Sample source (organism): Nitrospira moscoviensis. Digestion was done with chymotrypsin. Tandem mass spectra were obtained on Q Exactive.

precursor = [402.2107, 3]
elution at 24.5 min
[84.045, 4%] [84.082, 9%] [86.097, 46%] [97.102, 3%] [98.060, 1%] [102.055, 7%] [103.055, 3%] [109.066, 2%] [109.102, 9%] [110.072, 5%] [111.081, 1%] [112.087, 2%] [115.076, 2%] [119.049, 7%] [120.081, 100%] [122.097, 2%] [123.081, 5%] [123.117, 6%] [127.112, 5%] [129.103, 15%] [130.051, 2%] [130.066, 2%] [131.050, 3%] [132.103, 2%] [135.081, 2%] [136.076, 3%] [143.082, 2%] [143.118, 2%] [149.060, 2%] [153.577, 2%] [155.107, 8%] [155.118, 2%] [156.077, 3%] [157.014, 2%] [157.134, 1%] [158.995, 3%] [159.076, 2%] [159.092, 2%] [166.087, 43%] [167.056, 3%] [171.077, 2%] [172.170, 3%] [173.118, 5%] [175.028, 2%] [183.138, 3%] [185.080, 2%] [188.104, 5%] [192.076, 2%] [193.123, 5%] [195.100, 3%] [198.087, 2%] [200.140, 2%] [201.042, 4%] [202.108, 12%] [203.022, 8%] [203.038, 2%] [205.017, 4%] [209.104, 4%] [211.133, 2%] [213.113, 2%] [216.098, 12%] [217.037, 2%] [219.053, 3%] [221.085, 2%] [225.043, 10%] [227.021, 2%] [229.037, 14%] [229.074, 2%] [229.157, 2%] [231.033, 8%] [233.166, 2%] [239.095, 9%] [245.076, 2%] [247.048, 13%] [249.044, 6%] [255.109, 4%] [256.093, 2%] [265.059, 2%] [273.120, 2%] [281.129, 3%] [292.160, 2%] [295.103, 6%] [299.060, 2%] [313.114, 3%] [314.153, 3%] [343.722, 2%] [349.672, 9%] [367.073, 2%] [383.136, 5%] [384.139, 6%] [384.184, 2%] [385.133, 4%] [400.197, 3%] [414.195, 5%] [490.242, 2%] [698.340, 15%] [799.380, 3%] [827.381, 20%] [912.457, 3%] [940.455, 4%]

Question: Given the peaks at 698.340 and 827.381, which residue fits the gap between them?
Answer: Delta = 129.041; match: glutamate (E) (residue mass 129.043).

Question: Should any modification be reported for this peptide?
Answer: Negative.

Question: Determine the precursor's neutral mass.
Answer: Result 1203.610 Da; calc: (m/z − 1.00728) × 3.

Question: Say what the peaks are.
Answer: 166.087 = y1, 209.104 = b2, 292.160 = b5++, 698.340 = b6, 349.672 = b6++, 827.381 = b7, 414.195 = b7++, 940.455 = b8, 799.380 = a7, 245.076 = int(DE), 490.242 = int(RFAD), 84.045 = immonium E-H2O, 86.097 = immonium L/I, 102.055 = immonium E, 110.072 = immonium H, 112.087 = immonium R-NH3, 120.081 = immonium F

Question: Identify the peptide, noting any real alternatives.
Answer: AHRFADELVF
Confidence in the match: almost certain, 99%

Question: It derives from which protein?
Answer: Protein TolB (tolB, A0A0K2GGW8), residues 157 to 166.

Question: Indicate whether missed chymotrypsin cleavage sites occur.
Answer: The chain stayed uncut after F4 and L8, which makes 2.